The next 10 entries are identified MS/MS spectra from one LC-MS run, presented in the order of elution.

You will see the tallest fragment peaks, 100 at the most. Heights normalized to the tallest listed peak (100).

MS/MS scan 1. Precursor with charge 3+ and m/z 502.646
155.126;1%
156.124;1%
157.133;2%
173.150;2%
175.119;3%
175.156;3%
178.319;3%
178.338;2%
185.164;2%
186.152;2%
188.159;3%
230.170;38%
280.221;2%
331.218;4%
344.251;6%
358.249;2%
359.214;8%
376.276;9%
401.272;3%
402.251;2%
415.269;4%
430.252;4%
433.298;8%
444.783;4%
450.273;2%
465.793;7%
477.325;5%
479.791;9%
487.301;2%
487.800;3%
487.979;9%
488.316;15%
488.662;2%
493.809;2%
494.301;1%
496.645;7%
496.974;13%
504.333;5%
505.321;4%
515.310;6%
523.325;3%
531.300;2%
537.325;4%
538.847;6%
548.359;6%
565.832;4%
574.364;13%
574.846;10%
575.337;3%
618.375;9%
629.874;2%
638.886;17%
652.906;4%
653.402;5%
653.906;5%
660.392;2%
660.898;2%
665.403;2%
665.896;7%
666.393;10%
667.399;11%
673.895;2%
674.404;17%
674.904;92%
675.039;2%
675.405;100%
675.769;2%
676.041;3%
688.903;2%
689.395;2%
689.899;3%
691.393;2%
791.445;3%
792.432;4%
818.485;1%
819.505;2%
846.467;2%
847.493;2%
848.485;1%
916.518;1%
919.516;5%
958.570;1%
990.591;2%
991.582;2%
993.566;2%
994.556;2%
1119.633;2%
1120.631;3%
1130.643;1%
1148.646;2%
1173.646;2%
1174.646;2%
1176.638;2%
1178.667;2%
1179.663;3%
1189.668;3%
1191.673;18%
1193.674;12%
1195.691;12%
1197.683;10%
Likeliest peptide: [TMT6plex]-K[TMT6plex]GANEATK[TMT6plex] (high, 90%)
Modified residues: a TMT 6/10/11-plex tag on the N-terminus, a TMT 6/10/11-plex tag on K1 and a TMT 6/10/11-plex tag on K8 | Molecular formula: C57[13C]12H119N14[15N]3O19 | Calculated monoisotopic mass: 1504.9182 Da | Intensity explained: 17% | Protein match: NHP2-like protein 1 (SNU13, P55769)
Marked peaks: 230.170 -> intact tag, 358.249 -> b3^2, 376.276 -> y1, 415.269 -> b4^2, 477.325 -> y2, 479.791 -> b5^2, 496.645 -> parent-H2O^3, 496.974 -> parent-NH3^3, 515.310 -> b6^2, 548.359 -> y3, 565.832 -> b7^2, 791.445 -> y5, 919.516 -> y7, 958.570 -> b5, 1130.643 -> b7

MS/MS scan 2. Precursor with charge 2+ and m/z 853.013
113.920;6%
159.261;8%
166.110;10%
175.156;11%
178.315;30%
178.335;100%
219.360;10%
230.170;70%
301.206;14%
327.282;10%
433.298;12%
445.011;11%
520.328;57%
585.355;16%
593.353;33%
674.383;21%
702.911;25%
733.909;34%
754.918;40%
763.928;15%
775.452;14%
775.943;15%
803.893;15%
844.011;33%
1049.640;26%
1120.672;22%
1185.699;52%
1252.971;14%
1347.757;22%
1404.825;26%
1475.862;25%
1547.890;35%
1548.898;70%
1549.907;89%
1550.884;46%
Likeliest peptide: [Acetyl]-AGGK[TMT6plex]AGK[TMT6plex]DSGK[TMT6plex] (high, 90%)
Modified residues: acetylation on the N-terminus, a TMT 6/10/11-plex tag on K4, a TMT 6/10/11-plex tag on K7 and a TMT 6/10/11-plex tag on K11 | Molecular formula: C65[13C]12H132N17[15N]3O22 | Calculated monoisotopic mass: 1704.0139 Da | Intensity explained: 31%
Marked peaks: 230.170 -> intact tag, 433.298 -> y2, 520.328 -> y3, 585.355 -> b4, 593.353 -> b8^2, 844.011 -> parent-H2O^2, 1049.640 -> y6, 1120.672 -> y7, 1185.699 -> b8

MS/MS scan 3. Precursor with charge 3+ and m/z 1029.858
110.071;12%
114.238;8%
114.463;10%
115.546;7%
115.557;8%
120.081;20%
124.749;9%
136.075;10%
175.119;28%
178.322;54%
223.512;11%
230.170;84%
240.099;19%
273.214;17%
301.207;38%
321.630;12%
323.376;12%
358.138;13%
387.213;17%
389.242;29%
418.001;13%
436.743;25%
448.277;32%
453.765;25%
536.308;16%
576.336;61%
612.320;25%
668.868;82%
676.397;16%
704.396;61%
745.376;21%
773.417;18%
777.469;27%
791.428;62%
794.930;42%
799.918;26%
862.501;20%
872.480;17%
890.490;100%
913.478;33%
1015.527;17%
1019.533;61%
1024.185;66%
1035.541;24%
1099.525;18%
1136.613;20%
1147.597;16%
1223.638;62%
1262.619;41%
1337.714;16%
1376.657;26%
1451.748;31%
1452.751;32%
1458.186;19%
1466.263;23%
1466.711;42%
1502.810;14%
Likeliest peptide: [TMT6plex]-AFQQSVEQDNLFDISTEEGSTK[TMT6plex]R (very high, 99%)
Modified residues: a TMT 6/10/11-plex tag on the N-terminus and a TMT 6/10/11-plex tag on K22 | Molecular formula: C127[13C]8H213N33[15N]2O47 | Calculated monoisotopic mass: 3086.5562 Da | Intensity explained: 72% | Protein match: Protein RRP5 homolog (PDCD11, Q14690)
Marked peaks: 120.081 -> F immonium, 175.119 -> y1, 230.170 -> intact tag, 273.214 -> a1, 301.207 -> b1, 358.138 -> internal QDN, 389.242 -> y5^2, 448.277 -> b2, 453.765 -> y6^2, 576.336 -> b3, 612.320 -> y9^2, 668.868 -> y10^2, 676.397 -> a4, 704.396 -> b4, 773.417 -> b5-H2O, 777.469 -> y5, 791.428 -> b5, 799.918 -> y12^2, 862.501 -> a6, 872.480 -> b6-H2O, 890.490 -> b6, 913.478 -> y14^2, 1019.533 -> b7, 1024.185 -> parent-NH3^3, 1099.525 -> y17^2, 1136.613 -> y8, 1147.597 -> b8, 1223.638 -> y9, 1262.619 -> b9, 1376.657 -> b10, 1451.748 -> y11, 1452.751 -> y11 iso1

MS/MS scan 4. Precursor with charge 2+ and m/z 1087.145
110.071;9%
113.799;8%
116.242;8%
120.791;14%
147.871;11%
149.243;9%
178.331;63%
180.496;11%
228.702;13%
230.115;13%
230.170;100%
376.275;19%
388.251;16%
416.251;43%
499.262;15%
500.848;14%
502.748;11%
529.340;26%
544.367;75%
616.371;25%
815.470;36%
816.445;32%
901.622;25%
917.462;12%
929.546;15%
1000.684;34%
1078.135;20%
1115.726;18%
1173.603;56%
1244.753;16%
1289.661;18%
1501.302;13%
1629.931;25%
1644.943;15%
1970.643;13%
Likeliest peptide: [TMT6plex]-WLSAEIEDVK[TMT6plex]PAK[TMT6plex] (very high, 99%)
Modified residues: a TMT 6/10/11-plex tag on the N-terminus, a TMT 6/10/11-plex tag on K10 and a TMT 6/10/11-plex tag on K13 | Molecular formula: C92[13C]12H168N19[15N]3O27 | Calculated monoisotopic mass: 2172.2763 Da | Intensity explained: 70% | Protein match: NADH dehydrogenase [ubiquinone] 1 alpha subcomplex subunit 9, mitochondrial (NDUFA9, Q16795)
Marked peaks: 230.170 -> intact tag, 376.275 -> y1, 388.251 -> a1, 416.251 -> b1, 529.340 -> b2, 544.367 -> y3, 616.371 -> b3, 815.470 -> b10^2, 816.445 -> b5, 901.622 -> y4, 929.546 -> b6, 1000.684 -> y5, 1078.135 -> parent-H2O^2, 1115.726 -> y6, 1173.603 -> b8, 1244.753 -> y7, 1629.931 -> b10, 1644.943 -> y11

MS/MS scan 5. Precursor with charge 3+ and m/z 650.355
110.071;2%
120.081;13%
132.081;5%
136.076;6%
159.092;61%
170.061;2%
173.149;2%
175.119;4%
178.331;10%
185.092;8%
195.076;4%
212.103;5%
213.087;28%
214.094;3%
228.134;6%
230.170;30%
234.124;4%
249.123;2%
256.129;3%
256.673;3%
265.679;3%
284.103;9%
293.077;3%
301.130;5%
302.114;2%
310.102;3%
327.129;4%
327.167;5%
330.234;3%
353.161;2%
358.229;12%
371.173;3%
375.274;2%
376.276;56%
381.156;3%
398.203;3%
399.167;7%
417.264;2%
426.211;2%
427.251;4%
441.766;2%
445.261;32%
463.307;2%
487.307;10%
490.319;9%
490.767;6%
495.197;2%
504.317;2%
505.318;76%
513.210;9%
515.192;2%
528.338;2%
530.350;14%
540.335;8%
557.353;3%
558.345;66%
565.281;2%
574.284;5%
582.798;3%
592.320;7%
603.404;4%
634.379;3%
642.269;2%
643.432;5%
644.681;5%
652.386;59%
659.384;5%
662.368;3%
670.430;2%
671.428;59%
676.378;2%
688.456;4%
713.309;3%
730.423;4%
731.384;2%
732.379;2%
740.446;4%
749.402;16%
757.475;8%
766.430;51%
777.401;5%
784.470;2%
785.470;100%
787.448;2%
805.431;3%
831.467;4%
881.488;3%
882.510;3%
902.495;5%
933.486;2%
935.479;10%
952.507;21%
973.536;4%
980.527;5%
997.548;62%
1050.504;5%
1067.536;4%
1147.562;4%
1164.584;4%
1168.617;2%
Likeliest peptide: [TMT6plex]-QSIINPDWNFEK[TMT6plex] (very high, 99%)
Modified residues: a TMT 6/10/11-plex tag on the N-terminus and a TMT 6/10/11-plex tag on K12 | Molecular formula: C84[13C]8H139N19[15N]2O25 | Calculated monoisotopic mass: 1948.0460 Da | Intensity explained: 82% | Protein match: Vesicle-fusing ATPase (NSF, P46459)
Marked peaks: 120.081 -> F immonium, 159.092 -> W immonium, 185.092 -> internal PD-CO, 212.103 -> internal NP, 213.087 -> internal PD, 228.134 -> internal IN, 230.170 -> intact tag, 301.130 -> internal WN, 302.114 -> internal DW, 327.129 -> internal NPD, 330.234 -> a1, 358.229 -> b1, 376.276 -> y1, 399.167 -> internal PDW, 417.264 -> a2, 427.251 -> b2-H2O, 445.261 -> b2, 487.307 -> y2-H2O, 505.318 -> y2, 513.210 -> internal NPDW, 530.350 -> a3, 540.335 -> b3-H2O, 558.345 -> b3, 574.284 -> y7-NH3^2, 582.798 -> y7^2, 634.379 -> y3-H2O, 643.432 -> a4, 644.681 -> parent-NH3^3, 652.386 -> y3, 671.428 -> b4, 749.402 -> y4-NH3, 757.475 -> a5, 766.430 -> y4, 785.470 -> b5, 935.479 -> y5-NH3, 952.507 -> y5, 980.527 -> b7-NH3, 997.548 -> b7, 1050.504 -> y6-NH3, 1067.536 -> y6, 1147.562 -> y7-NH3, 1164.584 -> y7

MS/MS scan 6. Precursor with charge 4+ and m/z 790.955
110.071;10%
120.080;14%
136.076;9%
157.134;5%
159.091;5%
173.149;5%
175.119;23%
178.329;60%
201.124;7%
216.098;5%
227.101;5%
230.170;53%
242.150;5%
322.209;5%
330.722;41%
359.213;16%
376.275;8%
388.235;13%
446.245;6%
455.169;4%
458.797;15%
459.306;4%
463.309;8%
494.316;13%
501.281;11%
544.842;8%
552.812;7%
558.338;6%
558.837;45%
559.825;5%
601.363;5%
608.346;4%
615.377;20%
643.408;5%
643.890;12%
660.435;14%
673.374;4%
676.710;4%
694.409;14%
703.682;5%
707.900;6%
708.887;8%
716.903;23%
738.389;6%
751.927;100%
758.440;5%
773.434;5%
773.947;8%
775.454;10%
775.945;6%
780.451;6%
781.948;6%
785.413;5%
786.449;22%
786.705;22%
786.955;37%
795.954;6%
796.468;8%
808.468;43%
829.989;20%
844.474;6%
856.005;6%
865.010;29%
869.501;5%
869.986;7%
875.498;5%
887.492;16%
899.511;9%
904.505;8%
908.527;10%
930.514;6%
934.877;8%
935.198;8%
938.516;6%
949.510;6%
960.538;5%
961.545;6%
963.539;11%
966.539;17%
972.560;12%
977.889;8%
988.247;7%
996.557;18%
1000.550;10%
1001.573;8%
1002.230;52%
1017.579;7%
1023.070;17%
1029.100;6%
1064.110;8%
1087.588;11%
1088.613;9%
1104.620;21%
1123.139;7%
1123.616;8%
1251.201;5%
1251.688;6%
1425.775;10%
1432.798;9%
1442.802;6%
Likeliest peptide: [TMT6plex]-ESLK[TMT6plex]AELGTDLLSQLSLEDQK[TMT6plex]R (very high, 99%)
Modified residues: a TMT 6/10/11-plex tag on the N-terminus, a TMT 6/10/11-plex tag on K4 and a TMT 6/10/11-plex tag on K21 | Molecular formula: C129[13C]12H241N32[15N]3O45 | Calculated monoisotopic mass: 3159.7959 Da | Intensity explained: 63% | Protein match: Structural maintenance of chromosomes protein 3 (SMC3, Q9UQE7)
Marked peaks: 175.119 -> y1, 201.124 -> internal SL, 216.098 -> internal SQ, 230.170 -> intact tag, 242.150 -> internal QL, 322.209 -> y3-NH3^2, 330.722 -> y3^2, 359.213 -> b1, 388.235 -> y4^2, 446.245 -> b2, 458.797 -> b4^2, 494.316 -> b5^2, 552.812 -> y7^2, 558.837 -> b6^2, 615.377 -> b7^2, 643.408 -> y3-NH3, 643.890 -> b8^2, 660.435 -> y3, 694.409 -> b9^2, 707.900 -> y10-H2O^2, 716.903 -> y10^2, 751.927 -> b10^2, 758.440 -> y4-NH3, 775.454 -> y4, 786.449 -> parent-H2O^4, 786.705 -> parent-NH3^4, 786.955 -> parent-NH3^4 iso1, 808.468 -> b11^2, 829.989 -> y12^2, 856.005 -> b12-H2O^2, 865.010 -> b12^2, 887.492 -> y13^2, 899.511 -> b13-H2O^2, 904.505 -> y5, 908.527 -> b13^2, 934.877 -> y21^3, 966.539 -> y15^2, 972.560 -> b14^2, 1017.579 -> y6, 1023.070 -> y16^2, 1029.100 -> b15^2, 1064.110 -> b16-NH3^2, 1087.588 -> y17^2, 1104.620 -> y7, 1251.201 -> b19^2, 1432.798 -> y10

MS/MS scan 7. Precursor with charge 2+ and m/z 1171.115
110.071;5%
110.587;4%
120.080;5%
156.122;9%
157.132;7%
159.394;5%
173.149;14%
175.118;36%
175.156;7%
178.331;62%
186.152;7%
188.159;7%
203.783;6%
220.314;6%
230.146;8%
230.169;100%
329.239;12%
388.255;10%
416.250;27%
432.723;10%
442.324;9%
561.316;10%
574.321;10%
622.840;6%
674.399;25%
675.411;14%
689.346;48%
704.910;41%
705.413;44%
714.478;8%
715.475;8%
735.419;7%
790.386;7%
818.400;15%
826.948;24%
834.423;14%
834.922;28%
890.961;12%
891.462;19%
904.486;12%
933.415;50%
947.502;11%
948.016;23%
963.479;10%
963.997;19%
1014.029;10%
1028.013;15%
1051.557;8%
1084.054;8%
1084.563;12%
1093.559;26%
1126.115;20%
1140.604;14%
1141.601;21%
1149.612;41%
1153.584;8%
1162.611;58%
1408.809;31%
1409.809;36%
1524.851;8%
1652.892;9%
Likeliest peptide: [TMT6plex]-WGTDEDK[TMT6plex]FTEILC[Carbamidomethyl]LR (very high, 99%)
Modified residues: a TMT 6/10/11-plex tag on the N-terminus, a TMT 6/10/11-plex tag on K7 and carbamidomethylation on C13 | Molecular formula: C99[13C]8H167N23[15N]2O31S | Calculated monoisotopic mass: 2340.2190 Da | Intensity explained: 63% | Protein match: Annexin A3 (ANXA3, P12429)
Marked peaks: 120.080 -> F immonium, 175.118 -> y1, 230.169 -> intact tag, 388.255 -> a1, 416.250 -> b1, 561.316 -> y4, 574.321 -> b3, 674.399 -> y5, 689.346 -> b4, 704.910 -> y9^2, 705.413 -> y9^2 iso1, 735.419 -> internal K[TMT6plex]FTE, 818.400 -> b5, 826.948 -> y11^2, 834.423 -> b10^2, 834.922 -> b10^2 iso1, 890.961 -> b11^2, 891.462 -> b11^2 iso1, 904.486 -> y7, 933.415 -> b6, 947.502 -> b12^2, 963.479 -> y14^2, 1051.557 -> y8, 1084.054 -> b14^2, 1084.563 -> b14^2 iso1, 1162.611 -> parent-NH3^2, 1408.809 -> y9, 1409.809 -> y9 iso1, 1652.892 -> y11

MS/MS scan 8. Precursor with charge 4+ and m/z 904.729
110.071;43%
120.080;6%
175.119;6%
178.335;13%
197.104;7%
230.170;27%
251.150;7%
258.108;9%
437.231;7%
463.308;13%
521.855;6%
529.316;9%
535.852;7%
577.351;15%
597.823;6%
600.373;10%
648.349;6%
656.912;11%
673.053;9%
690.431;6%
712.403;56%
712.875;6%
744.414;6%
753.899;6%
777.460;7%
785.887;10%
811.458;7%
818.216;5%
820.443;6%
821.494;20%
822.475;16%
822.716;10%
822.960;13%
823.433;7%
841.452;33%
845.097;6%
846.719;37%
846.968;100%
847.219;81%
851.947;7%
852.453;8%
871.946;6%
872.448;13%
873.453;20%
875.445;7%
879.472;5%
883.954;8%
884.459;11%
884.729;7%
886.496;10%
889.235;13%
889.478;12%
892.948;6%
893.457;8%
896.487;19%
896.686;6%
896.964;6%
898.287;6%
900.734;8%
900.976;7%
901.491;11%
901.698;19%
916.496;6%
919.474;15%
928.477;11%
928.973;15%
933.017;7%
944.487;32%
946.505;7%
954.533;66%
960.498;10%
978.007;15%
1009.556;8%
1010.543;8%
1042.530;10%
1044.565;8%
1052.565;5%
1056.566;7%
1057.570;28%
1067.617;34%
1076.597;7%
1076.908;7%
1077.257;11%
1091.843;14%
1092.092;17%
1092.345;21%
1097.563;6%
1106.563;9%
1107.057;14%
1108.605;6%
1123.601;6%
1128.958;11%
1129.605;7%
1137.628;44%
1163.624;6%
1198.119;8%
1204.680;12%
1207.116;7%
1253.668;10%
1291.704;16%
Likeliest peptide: [TMT6plex]-EGISQEALHTQM[Oxidation]LTAVQEISHLIEPLANAAR (very high, 99%)
Modified residues: a TMT 6/10/11-plex tag on the N-terminus and oxidation on M12 | Molecular formula: C153[13C]4H260N43[15N]O51S | Calculated monoisotopic mass: 3614.8929 Da | Intensity explained: 39% | Protein match: Talin-1 (TLN1, Q9Y490)
Marked peaks: 110.071 -> H immonium, 175.119 -> y1, 230.170 -> intact tag, 529.316 -> b3, 597.823 -> b9^2, 648.349 -> b10^2, 712.403 -> y7, 744.414 -> b5, 785.887 -> b12^2, 823.433 -> y8-H2O, 841.452 -> y8, 873.453 -> b6, 883.954 -> b14-H2O^2, 884.459 -> b14-H2O^2 iso1, 892.948 -> b14^2, 893.457 -> b14^2 iso1, 916.496 -> y17^2, 919.474 -> b15-H2O^2, 928.477 -> b15^2, 928.973 -> b15^2 iso1, 944.487 -> b7, 954.533 -> y9, 978.007 -> b16^2, 1057.570 -> b8, 1067.617 -> y10, 1097.563 -> b18-H2O^2, 1106.563 -> b18^2, 1107.057 -> b18^2 iso1, 1198.119 -> b20-NH3^2, 1204.680 -> y11, 1291.704 -> y12

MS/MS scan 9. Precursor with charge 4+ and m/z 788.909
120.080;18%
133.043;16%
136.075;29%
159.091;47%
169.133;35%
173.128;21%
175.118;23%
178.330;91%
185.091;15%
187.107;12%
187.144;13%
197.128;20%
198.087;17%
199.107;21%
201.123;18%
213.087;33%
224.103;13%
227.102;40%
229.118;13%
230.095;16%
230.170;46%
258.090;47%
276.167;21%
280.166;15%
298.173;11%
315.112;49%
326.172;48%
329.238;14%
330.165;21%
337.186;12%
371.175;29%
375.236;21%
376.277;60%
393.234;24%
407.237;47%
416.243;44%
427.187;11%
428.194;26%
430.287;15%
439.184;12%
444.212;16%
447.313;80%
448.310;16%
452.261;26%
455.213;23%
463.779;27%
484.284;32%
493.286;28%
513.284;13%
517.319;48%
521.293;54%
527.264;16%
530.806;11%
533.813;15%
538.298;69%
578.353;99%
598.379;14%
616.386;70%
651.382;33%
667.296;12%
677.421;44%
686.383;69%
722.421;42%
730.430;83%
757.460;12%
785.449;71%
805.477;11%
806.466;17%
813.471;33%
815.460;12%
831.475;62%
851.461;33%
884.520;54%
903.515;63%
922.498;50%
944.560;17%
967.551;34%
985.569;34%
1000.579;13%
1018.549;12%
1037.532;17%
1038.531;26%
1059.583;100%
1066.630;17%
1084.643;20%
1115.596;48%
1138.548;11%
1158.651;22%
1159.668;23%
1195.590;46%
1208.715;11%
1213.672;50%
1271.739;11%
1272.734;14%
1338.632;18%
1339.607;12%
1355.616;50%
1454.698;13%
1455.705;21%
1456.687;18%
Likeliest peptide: [TMT6plex]-SLSVNTLDVLGPC[Carbamidomethyl]LVC[Carbamidomethyl]GTDAEAIYVTR (very high, 99%)
Modified residues: a TMT 6/10/11-plex tag on the N-terminus, carbamidomethylation on C13 and carbamidomethylation on C16 | Molecular formula: C133[13C]4H227N34[15N]O45S2 | Calculated monoisotopic mass: 3151.6096 Da | Intensity explained: 37% | Protein match: Nucleoporin Nup43 (NUP43, Q8NFH3)
Marked peaks: 133.043 -> C(cam) immonium, 136.075 -> Y immonium, 175.118 -> y1, 230.170 -> intact tag, 276.167 -> y2, 315.112 -> internal GPC[Carbamidomethyl], 330.165 -> internal TLD, 371.175 -> internal PC[Carbamidomethyl]L, 375.236 -> y3, 428.194 -> internal LGPC[Carbamidomethyl], 430.287 -> b2, 444.212 -> internal NTLD, 517.319 -> b3, 538.298 -> y4, 598.379 -> b4-H2O, 616.386 -> b4, 651.382 -> y5, 722.421 -> y6, 730.430 -> b5, 813.471 -> b6-H2O, 831.475 -> b6, 851.461 -> y7, 922.498 -> y8, 944.560 -> b7, 1037.532 -> y9, 1059.583 -> b8, 1158.651 -> b9, 1195.590 -> y11, 1271.739 -> b10, 1272.734 -> b10 iso1, 1355.616 -> y12, 1454.698 -> y13, 1455.705 -> y13 iso1
Likely also present: [TMT6plex]-VWGNVVTVEWADPVEEPDPEVMAK[TMT6plex] (4+, m/z 789.41): 376.277 -> y1, 447.313 -> y2, 578.353 -> y3, 677.421 -> y4, 686.383 -> b4, 785.449 -> b5, 806.466 -> y5, 884.520 -> b6, 903.515 -> y6, 985.569 -> b7, 1018.549 -> y7, 1115.596 -> y8, 1213.672 -> b9

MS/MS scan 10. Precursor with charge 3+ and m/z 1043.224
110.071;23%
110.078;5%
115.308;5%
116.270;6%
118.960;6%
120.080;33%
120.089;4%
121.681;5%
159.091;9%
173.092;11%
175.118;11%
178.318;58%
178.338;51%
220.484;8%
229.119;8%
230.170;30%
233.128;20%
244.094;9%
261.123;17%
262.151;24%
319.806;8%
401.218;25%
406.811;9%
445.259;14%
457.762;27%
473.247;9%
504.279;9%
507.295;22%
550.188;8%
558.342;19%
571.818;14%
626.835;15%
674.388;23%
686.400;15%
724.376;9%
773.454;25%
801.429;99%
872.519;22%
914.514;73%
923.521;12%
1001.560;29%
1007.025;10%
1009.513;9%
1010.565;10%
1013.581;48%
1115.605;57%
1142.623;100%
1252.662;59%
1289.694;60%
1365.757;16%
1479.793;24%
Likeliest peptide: [TMT6plex]-SQLQDLVEFPYVNLHNEVVGIIESR (very high, 99%)
Modified residues: a TMT 6/10/11-plex tag on the N-terminus | Molecular formula: C138[13C]4H224N35[15N]O43 | Calculated monoisotopic mass: 3126.6553 Da | Intensity explained: 74% | Protein match: Nuclear pore complex protein Nup160 (NUP160, Q12769)
Marked peaks: 110.071 -> H immonium, 120.080 -> F immonium, 175.118 -> y1, 229.119 -> internal DL, 230.170 -> intact tag, 233.128 -> internal PY-CO, 244.094 -> internal QD, 261.123 -> internal PY, 262.151 -> y2, 445.259 -> b2, 504.279 -> y4, 558.342 -> b3, 626.835 -> y11^2, 674.388 -> y6, 686.400 -> b4, 724.376 -> internal PYVNLH, 773.454 -> y7, 801.429 -> b5, 872.519 -> y8, 914.514 -> b6, 1001.560 -> y9, 1007.025 -> b15^2, 1013.581 -> b7, 1115.605 -> y10, 1142.623 -> b8, 1252.662 -> y11, 1289.694 -> b9, 1365.757 -> y12, 1479.793 -> y13

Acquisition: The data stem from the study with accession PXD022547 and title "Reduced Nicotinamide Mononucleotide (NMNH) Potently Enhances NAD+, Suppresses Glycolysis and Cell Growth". The sample comes from Homo sapiens. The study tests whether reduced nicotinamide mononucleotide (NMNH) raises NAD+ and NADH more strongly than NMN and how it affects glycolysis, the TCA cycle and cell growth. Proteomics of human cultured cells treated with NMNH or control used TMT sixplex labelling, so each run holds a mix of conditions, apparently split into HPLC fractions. Sample details: material: cultured cells. The digestion used trypsin. These are HCD spectra acquired on Orbitrap Fusion Lumos.